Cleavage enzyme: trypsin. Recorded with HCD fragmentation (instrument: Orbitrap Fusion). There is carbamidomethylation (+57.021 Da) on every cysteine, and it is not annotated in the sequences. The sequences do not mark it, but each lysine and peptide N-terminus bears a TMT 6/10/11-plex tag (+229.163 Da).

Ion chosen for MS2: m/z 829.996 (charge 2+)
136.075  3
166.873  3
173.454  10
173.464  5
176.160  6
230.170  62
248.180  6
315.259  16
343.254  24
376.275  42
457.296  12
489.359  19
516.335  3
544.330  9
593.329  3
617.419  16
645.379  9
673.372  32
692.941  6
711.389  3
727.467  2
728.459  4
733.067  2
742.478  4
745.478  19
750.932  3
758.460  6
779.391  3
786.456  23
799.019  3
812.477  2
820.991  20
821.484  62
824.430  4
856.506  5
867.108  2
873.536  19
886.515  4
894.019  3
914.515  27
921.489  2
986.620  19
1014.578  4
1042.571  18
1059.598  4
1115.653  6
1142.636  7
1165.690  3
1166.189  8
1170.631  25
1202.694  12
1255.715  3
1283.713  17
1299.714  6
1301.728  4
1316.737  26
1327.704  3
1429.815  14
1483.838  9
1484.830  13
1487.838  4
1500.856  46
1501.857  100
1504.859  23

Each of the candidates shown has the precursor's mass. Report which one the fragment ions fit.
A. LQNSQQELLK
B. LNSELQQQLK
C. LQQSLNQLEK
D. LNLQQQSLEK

Which one? B, LNSELQQQLK.

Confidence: 99%
Ion assignments: cleaved tag = 230.170, a1 = 315.259, b1 = 343.254, y1 = 376.275, b2 = 457.296, y2 = 489.359, a3 = 516.335, b3 = 544.330, y3 = 617.419, a4 = 645.379, b4 = 673.372, y4-H2O = 727.467, y4 = 745.478, a5 = 758.460, b5 = 786.456, parent-H2O^2+ = 820.991, parent-NH3^2+ = 821.484, y5-NH3 = 856.506, y5 = 873.536, a6 = 886.515, b6 = 914.515, y6 = 986.620, a7 = 1014.578, b7 = 1042.571, y7 = 1115.653, a8 = 1142.636, b8 = 1170.631, y8 = 1202.694, a9 = 1255.715, b9 = 1283.713, y9-NH3 = 1299.714, y9 = 1316.737